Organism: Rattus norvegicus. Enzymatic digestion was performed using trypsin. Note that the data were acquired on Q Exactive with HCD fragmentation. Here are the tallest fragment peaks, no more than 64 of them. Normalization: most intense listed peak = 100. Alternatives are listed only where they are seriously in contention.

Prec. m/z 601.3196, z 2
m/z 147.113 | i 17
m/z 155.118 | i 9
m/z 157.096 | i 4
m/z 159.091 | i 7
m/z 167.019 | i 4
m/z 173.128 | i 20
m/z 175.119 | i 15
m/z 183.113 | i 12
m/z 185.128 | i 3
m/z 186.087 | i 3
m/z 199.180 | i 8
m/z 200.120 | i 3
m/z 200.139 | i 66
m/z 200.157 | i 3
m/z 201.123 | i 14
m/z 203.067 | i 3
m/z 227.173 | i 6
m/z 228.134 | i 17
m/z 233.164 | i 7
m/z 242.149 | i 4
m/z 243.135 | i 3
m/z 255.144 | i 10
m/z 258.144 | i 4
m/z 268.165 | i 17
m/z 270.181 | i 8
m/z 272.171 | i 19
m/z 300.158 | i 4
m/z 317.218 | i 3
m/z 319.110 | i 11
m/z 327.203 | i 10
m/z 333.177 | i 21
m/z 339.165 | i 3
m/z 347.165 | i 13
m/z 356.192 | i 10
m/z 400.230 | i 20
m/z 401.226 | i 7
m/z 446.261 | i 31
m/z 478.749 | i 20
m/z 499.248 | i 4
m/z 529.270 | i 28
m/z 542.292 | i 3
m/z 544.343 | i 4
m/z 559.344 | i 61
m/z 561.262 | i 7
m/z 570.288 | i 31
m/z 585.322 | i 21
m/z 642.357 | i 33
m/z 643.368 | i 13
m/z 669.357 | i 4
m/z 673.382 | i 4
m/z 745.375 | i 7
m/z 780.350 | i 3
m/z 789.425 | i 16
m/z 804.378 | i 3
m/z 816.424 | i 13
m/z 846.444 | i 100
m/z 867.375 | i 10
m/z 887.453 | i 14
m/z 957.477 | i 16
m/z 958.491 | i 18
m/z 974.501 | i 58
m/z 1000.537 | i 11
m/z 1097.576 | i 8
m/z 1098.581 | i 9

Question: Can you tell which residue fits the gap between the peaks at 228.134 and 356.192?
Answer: The gap is 128.058, which matches glutamine (Q), residue mass 128.059.

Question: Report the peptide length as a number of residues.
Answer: Its length is 10 residues.

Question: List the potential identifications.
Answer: {"NLQGFLEQPR": "99%"}

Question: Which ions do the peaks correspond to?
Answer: y1 = 175.119 | y2 = 272.171 | y3 = 400.230 | y4 = 529.270 | y5 = 642.357 | y6 = 789.425 | y7 = 846.444 | y8 = 974.501 | b2 = 228.134 | b3 = 356.192 | y2-NH3 = 255.144 | y8-NH3 = 957.477 | y8-H2O 2+ = 478.749 | b3-NH3 = 339.165 | a2 = 200.139 | internal-QG = 186.087 | internal-LQ = 242.149 | internal-LE = 243.135

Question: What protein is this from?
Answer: E3 ubiquitin-protein ligase UBR4 (Ubr4, Q2TL32), residues 5024 to 5033.